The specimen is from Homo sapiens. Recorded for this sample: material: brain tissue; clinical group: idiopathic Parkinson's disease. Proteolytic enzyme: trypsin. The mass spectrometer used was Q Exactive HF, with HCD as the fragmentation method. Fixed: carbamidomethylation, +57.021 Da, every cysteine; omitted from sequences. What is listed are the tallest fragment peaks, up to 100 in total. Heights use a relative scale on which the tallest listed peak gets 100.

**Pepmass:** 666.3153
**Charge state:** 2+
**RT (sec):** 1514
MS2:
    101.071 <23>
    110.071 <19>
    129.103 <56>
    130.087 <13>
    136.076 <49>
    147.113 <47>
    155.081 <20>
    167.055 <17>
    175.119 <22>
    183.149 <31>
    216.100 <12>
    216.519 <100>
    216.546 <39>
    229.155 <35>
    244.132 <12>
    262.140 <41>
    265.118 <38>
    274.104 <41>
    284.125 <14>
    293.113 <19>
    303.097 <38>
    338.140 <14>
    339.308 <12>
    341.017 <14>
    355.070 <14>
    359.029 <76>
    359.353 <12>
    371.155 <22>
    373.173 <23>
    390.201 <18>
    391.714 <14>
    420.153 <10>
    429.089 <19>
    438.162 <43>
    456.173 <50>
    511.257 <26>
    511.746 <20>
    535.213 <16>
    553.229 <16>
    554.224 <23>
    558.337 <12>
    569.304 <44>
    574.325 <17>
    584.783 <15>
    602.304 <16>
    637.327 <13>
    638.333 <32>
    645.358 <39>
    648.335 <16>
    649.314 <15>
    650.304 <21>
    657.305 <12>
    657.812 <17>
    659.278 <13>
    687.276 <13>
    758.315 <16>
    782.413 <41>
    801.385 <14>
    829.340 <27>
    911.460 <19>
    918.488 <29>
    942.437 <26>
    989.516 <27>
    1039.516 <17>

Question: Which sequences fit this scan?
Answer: YEQEHAAIQDK
Confidence in the match: 0.99
Close rivals: none found

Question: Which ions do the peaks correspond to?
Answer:
y1 147.113
y2 262.140
y3 390.201
y5 574.325
y6 645.358
y7 782.413
y7²⁺ 391.714
y8 911.460
y9 1039.516
y10²⁺ 584.783
b2 293.113
b5 687.276
b6 758.315
b7 829.340
b8 942.437
y1-H2O 129.103
y1-NH3 130.087
y2-H2O 244.132
y3-NH3 373.173
y9-H2O²⁺ 511.257
y9-NH3²⁺ 511.746
a2 265.118
a5 659.278
prec-H2O²⁺ 657.305
prec-NH3²⁺ 657.812
Imm-Q 101.071
Imm-H 110.071
Imm-Y 136.076

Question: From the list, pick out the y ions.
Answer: y1, y2, y3, y5, y6, y7, y8, y9 and y10.

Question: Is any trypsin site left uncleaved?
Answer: It has none.

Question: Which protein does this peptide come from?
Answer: MICOS complex subunit MIC25 (CHCHD6, Q9BRQ6), residues 90 to 100.